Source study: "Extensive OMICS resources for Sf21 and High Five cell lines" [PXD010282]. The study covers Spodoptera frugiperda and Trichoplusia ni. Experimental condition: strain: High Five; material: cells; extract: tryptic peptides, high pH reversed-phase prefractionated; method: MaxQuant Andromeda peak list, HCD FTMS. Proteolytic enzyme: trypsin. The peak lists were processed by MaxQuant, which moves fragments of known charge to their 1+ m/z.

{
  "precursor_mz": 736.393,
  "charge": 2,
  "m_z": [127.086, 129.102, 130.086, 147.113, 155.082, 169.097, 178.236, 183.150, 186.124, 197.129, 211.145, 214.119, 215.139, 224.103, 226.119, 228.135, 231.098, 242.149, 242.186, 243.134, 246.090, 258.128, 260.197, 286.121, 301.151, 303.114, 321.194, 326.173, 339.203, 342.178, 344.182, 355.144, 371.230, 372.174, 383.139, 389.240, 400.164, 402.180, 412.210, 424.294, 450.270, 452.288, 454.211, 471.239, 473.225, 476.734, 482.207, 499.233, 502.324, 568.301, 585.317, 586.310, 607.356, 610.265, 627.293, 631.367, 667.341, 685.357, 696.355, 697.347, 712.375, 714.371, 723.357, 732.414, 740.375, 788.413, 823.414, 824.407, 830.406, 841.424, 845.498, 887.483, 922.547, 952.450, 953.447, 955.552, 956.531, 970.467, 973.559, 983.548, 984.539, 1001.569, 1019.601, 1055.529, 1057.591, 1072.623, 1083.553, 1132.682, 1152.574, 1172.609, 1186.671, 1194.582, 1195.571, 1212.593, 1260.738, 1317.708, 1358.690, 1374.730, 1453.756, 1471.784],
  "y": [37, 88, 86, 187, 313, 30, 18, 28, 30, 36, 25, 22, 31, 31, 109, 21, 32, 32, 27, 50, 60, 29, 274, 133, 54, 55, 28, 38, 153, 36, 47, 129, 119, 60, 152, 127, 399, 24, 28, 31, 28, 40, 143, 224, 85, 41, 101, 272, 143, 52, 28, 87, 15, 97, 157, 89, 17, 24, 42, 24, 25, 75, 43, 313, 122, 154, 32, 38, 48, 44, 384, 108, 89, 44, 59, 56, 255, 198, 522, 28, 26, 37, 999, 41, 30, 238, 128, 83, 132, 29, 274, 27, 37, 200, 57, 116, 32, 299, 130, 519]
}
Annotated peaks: 127.09 a2; 129.10 y1-18; 130.09 y1-17; 147.11 y1; 155.08 b2; 186.12 int(NV-28); 197.13 int(LT-18); 214.12 int(NV); 215.14 int(LT); 228.14 int(VQ); 231.10 int(TE); 242.15 int(QL); 242.19 y2-18; 243.13 int(EI); 246.09 int(MN); 258.13 a3; 260.20 y2; 286.12 b3; 303.11 int(GMN); 326.17 int(LTE-18); 342.18 int(NVQ); 344.18 int(LTE); 371.23 y3-18; 372.17 int(EIE); 383.14 b4-17; 389.24 y3; 400.16 b4; 402.18 int(GMNV); 471.24 a5; 473.23 int(TEIE); 482.21 b5-17; 499.23 b5; 502.32 y4; 610.27 b6-17; 627.29 b6; 631.37 y5; 732.41 y6; 740.38 b7; 823.41 b8-18; 841.42 b8; 845.50 y7; 952.45 b9-18; 953.45 b9-17; 955.55 y8-18; 956.53 y8-17; 970.47 b9; 973.56 y8; 1072.62 y9; 1083.55 b10; 1186.67 y10; 1194.58 b11-18; 1195.57 b11-17; 1212.59 b11; 1317.71 y11; 1374.73 y12; 1471.78 precursor
Plausible peptides: {"PGMNVQLTEIEIK": "very strong"}
Chemical formula: C64H110N16O21S
Measured neutral mass: 1470.771 Da
Residues whose order the peaks leave open: none